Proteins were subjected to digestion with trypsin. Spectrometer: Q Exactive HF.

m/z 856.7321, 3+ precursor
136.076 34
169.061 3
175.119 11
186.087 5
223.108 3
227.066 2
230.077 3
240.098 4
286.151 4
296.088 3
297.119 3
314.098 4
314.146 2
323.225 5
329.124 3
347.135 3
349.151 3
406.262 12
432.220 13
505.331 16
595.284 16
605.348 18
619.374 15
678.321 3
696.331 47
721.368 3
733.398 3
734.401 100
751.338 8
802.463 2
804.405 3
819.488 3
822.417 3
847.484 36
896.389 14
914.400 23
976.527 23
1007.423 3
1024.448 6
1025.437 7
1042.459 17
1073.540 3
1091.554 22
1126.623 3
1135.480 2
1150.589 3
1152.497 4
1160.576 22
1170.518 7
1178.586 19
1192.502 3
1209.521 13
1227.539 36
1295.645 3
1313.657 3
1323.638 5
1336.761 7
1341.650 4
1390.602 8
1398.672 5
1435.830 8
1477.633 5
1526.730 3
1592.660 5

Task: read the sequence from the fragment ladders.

A neutral mass of 2567.174 Da follows from the precursor at m/z 856.7321 with charge 3+.

y series | from C-terminus | start H2O + H+ (19.018):
y1 175.119: +156.101 = R
y3 432.220: +257.101 = a gap (could be A + W, or C(+57.02) + P, or E + Q, in either order)
y4 595.284: +163.064 = Y
y5 696.331: +101.047 = T
y ion 914.400: +218.069 = a gap (could be A + M(+15.99), or M + S, in either order)
y ion 1042.459: +128.059 = Q
y ion 1170.518: +128.059 = Q
y ion 1227.539: +57.021 = G
y ion 1390.602: +163.063 = Y
y ion 1477.633: +87.031 = S
y ion 1592.660: +115.027 = D
Mass difference, last y ion to MH+: 975.52 = a gap that this step does not resolve

b ions read from the N-terminal end; the starting point is a proton (1.007):
b1 406.262: +405.255 = T with the terminal +304.21
b2 505.331: +99.069 = V
b3 619.374: +114.043 = N
b4 734.401: +115.027 = D
b5 847.484: +113.083 = L/I
b6 976.527: +129.043 = E
b7 1091.554: +115.027 = D
b8 1178.586: +87.032 = S
b9 1341.650: +163.064 = Y
b10 1398.672: +57.022 = G
b11 1526.730: +128.058 = Q

Sequence with mass gaps: [TMTpro]-TVNDLEDSYGQQ[218.069 Da]TY[257.101 Da]R. Each L may be isoleucine.

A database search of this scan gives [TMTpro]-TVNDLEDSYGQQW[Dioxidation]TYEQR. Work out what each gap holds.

218.069 = W[Dioxidation] (calculated 218.069)
257.101 = EQ (calculated 257.101)
Whole peptide: calculated 2567.174 Da, measured 2567.174.

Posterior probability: 0.90
Peak assignments:
| m/z | ion |
|---|---|
| 136.076 | imm(Y) |
| 175.119 | y1 |
| 186.087 | internal GQ |
| 230.077 | internal ND |
| 286.151 | y2-NH3 |
| 314.146 | internal GQQ |
| 347.135 | internal QW[Dioxidation] |
| 349.151 | internal YGQ |
| 406.262 | b1 |
| 432.220 | y3 |
| 505.331 | b2 |
| 595.284 | y4 |
| 619.374 | b3 |
| 678.321 | y5-H2O |
| 696.331 | y5 |
| 734.401 | b4 |
| 819.488 | a5 |
| 847.484 | b5 |
| 896.389 | y6-H2O |
| 914.400 | y6 |
| 976.527 | b6 |
| 1024.448 | y7-H2O |
| 1025.437 | y7-NH3 |
| 1042.459 | y7 |
| 1073.540 | b7-H2O |
| 1091.554 | b7 |
| 1150.589 | a8 |
| 1152.497 | y8-H2O |
| 1160.576 | b8-H2O |
| 1170.518 | y8 |
| 1178.586 | b8 |
| 1209.521 | y9-H2O |
| 1227.539 | y9 |
| 1313.657 | a9 |
| 1323.638 | b9-H2O |
| 1341.650 | b9 |
| 1390.602 | y10 |
| 1398.672 | b10 |
| 1477.633 | y11 |
| 1526.730 | b11 |
| 1592.660 | y12 |